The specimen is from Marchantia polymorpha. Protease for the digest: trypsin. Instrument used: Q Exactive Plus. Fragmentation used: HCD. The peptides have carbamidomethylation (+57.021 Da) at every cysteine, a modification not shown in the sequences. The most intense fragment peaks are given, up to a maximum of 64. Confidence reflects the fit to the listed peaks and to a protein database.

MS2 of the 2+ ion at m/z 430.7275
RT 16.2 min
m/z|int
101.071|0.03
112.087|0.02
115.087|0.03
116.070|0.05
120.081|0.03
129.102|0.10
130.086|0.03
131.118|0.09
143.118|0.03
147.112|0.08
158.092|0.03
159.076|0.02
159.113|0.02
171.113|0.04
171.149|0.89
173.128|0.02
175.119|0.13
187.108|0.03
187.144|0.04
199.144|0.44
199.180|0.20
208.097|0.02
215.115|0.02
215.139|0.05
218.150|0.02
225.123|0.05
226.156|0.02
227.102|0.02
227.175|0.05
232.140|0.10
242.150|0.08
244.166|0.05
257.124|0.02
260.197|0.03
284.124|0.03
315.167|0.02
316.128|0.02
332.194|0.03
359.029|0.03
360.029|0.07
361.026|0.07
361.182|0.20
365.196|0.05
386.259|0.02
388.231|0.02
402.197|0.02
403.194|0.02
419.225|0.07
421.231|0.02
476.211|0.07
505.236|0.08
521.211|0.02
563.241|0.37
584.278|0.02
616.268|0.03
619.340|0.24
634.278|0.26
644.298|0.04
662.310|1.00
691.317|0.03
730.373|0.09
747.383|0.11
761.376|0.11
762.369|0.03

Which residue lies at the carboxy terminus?
R, arginine.

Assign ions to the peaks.
175.12 y1 +R, 232.14 y2 +G, 361.18 y3 +E, 476.21 y4 +D, 563.24 y5 +S, 662.31 y6 +V, 761.38 y7 +V, 199.14 b2 +VV, 158.09 y1-NH3, 215.12 y2-NH3, 644.30 y6-H2O, 171.15 a2, 159.11 internal-VS-CO, 187.11 internal-VS, 112.09 imm R-NH3

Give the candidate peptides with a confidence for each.
VVVSDEGR
How sure: 0.99

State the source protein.
Zn-dependent PLC domain-containing protein (AXG93_3242s1490, A0A176WK08), residues 24 to 31.

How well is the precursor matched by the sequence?
Theoretical m/z = 430.7272, thus error = +0.6 ppm.

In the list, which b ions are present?
b2.